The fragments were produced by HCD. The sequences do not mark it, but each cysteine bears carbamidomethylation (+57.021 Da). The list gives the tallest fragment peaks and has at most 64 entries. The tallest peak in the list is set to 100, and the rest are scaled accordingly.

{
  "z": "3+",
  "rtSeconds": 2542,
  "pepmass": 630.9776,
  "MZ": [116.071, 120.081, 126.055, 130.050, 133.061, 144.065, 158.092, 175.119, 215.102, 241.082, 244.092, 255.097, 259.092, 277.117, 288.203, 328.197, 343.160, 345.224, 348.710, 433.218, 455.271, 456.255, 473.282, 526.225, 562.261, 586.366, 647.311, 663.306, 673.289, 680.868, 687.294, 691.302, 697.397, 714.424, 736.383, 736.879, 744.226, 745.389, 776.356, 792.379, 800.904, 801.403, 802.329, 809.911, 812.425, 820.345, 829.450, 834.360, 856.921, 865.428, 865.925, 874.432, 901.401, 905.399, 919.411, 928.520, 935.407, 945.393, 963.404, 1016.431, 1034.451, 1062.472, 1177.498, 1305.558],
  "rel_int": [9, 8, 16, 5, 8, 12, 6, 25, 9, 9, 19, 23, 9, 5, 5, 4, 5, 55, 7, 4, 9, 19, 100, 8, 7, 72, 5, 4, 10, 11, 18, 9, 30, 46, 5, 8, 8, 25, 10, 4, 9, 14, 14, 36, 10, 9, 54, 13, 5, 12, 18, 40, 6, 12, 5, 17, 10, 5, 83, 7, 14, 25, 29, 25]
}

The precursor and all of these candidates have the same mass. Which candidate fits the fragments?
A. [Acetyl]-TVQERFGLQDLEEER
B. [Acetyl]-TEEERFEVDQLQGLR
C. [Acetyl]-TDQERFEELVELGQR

[Acetyl]-TEEERFEVDQLQGLR, option B. The b and y ions that match come to 3 for A, 19 for B and 5 for C.

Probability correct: 0.99
Identified fragments:
175.119  y(1) +R
288.203  y(2) +L
345.224  y(3) +G
473.282  y(4) +Q
586.366  y(5) +L
714.424  y(6) +Q
829.450  y(7) +D
928.520  y(8) +V
680.868  y(11)++ +RFE
745.389  y(12)++ +E
809.911  y(13)++ +E
874.432  y(14)++ +E
144.065  b(1) +[Acetyl]-T
687.294  b(5)
834.360  b(6) +F
963.404  b(7) +E
1062.472  b(8) +V
1177.498  b(9) +D
1305.558  b(10) +Q
158.092  y(1)-NH3
328.197  y(3)-NH3
455.271  y(4)-H2O
456.255  y(4)-NH3
697.397  y(6)-NH3
812.425  y(7)-NH3
736.383  y(12)-H2O++
736.879  y(12)-NH3++
800.904  y(13)-H2O++
801.403  y(13)-NH3++
865.428  y(14)-H2O++
865.925  y(14)-NH3++
255.097  b(2)-H2O
945.393  b(7)-H2O
116.071  a(1)
935.407  a(7)
215.102  int VD
241.082  int EE-H2O
244.092  int DQ
259.092  int EE
277.117  int FE
343.160  int VDQ
433.218  int ERF
562.261  int EERF
120.081  imm F